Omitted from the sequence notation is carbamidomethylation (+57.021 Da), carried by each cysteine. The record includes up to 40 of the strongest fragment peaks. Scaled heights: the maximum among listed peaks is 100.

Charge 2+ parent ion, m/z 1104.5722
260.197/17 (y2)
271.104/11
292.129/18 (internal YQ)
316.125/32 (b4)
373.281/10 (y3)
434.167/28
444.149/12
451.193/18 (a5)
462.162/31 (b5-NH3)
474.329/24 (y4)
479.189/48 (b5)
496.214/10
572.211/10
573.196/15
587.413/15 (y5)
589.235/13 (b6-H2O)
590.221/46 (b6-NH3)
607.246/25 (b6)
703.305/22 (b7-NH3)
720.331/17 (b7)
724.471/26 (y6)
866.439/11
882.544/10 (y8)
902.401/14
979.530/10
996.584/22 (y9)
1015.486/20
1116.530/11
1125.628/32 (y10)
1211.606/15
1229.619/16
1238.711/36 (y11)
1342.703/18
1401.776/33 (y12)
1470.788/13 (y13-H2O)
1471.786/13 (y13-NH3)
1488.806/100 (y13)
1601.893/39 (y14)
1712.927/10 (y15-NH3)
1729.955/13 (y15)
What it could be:
* SGGNYQISYLENSAHLTILK (0.99)
Calculated monoisotopic mass: 2207.1222 Da
Cleavages seen: 14 of 19
Order not fixed by the main ion series: S1-N4, S13-A14, L19-K20

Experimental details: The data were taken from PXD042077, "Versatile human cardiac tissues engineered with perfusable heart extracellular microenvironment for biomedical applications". The origin of the sample is Sus scrofa domesticus. Sample details: material: decellularized heart extracellular matrix hydrogel. Protease for the digest: trypsin. The spectra come from Q Exactive HF, and fragmentation was by HCD.